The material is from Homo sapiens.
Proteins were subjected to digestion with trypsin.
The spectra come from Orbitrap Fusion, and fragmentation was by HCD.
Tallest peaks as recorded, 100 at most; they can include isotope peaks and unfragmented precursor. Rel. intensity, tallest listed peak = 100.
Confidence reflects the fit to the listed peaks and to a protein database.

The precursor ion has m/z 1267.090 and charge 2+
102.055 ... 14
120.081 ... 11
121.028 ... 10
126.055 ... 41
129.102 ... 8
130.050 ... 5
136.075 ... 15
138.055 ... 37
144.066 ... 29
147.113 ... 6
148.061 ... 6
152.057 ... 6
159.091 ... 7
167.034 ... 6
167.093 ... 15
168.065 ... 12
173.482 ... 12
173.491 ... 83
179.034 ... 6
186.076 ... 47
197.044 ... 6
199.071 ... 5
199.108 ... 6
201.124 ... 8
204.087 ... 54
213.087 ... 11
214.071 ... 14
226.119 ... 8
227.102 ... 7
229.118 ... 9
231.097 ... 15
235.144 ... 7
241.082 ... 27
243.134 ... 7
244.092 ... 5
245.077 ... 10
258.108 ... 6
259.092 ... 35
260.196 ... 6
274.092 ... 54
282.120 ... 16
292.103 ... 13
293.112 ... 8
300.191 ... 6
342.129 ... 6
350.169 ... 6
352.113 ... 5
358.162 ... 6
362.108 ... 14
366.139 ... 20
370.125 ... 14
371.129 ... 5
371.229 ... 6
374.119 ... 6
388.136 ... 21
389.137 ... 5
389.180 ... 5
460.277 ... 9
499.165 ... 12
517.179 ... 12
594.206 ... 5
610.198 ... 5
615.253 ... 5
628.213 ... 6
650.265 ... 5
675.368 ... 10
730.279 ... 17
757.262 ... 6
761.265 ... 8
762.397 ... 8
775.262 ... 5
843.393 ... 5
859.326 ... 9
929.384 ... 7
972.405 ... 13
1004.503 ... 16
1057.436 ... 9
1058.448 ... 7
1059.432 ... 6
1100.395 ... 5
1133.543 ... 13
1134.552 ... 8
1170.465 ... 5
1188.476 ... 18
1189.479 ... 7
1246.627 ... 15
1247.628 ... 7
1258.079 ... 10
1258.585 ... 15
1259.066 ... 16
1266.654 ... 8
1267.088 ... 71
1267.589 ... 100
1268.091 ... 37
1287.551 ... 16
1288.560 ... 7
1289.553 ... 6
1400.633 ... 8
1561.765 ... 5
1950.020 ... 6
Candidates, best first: {"H(+57.02)SGFEDELSEVLENQSSQAELK": "uncertain", "(+57.02)-HSGFEDELSEVLENQSSQAELK": "outside chance"}
The doubt is over which residue is modified.
Marked peaks, assuming the first: 102.055 = immonium E | 120.081 = immonium F | 129.102 = y1-18 | 147.113 = y1 | 167.093 = a1 | 260.196 = y2 | 282.120 = b2 | 358.162 = int. DEL | 371.229 = y3-18 | 374.119 = int. EDE | 460.277 = y4 | 615.253 = b5 | 675.368 = y6 | 730.279 = b6 | 762.397 = y7 | 859.326 = b7 | 972.405 = b8 | 1004.503 = y9 | 1059.432 = b9 | 1133.543 = y10 | 1134.552 = y10 iso1 | 1170.465 = b10-18 | 1188.476 = b10 | 1189.479 = b10 iso1 | 1246.627 = y11 | 1247.628 = y11 iso1 | 1258.079 = parent-18^2 | 1258.585 = parent-18^2 iso1 | 1267.088 = parent^2 | 1267.589 = parent^2 iso1 | 1268.091 = parent^2 iso2 | 1287.551 = b11 | 1288.560 = b11 iso1 | 1289.553 = b11 iso2 | 1400.633 = b12 | 1561.765 = y14